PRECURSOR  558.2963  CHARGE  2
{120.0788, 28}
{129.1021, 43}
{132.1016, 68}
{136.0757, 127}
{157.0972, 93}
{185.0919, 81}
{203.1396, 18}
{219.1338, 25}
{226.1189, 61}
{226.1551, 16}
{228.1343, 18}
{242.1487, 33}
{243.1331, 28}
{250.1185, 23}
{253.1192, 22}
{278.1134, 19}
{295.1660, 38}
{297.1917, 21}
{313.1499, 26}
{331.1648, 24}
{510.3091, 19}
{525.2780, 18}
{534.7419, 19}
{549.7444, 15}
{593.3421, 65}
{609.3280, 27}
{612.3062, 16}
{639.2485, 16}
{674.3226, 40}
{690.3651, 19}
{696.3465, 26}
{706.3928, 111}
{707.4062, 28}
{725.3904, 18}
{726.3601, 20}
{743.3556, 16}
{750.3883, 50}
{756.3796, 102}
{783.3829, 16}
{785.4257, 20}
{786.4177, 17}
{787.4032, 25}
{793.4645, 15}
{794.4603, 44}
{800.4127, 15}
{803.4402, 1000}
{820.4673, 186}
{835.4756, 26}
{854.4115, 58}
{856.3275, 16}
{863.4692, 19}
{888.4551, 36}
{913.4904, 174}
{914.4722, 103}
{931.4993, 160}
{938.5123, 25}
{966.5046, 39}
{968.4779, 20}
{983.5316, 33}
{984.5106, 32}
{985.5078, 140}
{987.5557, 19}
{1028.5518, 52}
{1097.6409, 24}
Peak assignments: {"imm(F)": 120.0788, "y1": 132.1016, "a2": 157.0972, "b2": 185.0919, "y2": 219.1338, "int(PQ)": 226.1189, "b3": 313.1499, "y6": 706.3928, "y7-H2O": 785.4257, "y7-NH3": 786.4177, "y7": 803.4402, "y8-H2O": 913.4904, "y8-NH3": 914.4722, "y8": 931.4993, "y9": 1028.5518}
Rank 1: SPQPPRFSSL
Match probability: 98%
Other contenders: none
Chemical formula: C50H78N14O15 | Theoretical neutral mass: 1114.5771 Da | Error: +0.8 ppm | Cleavages seen: 6 of 9 | From protein: Transcription factor HIVEP2 (HIVEP2, P31629) | Neutral mass: 1114.578 Da
Probable second peptide in the scan: KPAPAQLNYL, 2+, precursor 557.82. Ions: b2 226.1551, y2 295.1660, b3 297.1917, b6 593.3421, b8 820.4673, b9 983.5316

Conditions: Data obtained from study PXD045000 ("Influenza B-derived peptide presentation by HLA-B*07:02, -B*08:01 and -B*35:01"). The sample material stems from Homo sapiens. Experimental condition: strain: C1R.B*07:02; material: B-lymphoblastoid cells; genotype: transfected with HLA-B*07:02; treatment: uninfected; extract: HLA class I peptides immunopurified with W6/32 antibody; fraction: pool 7. Prep note: protease digestion skipped. Instrument: Q Exactive.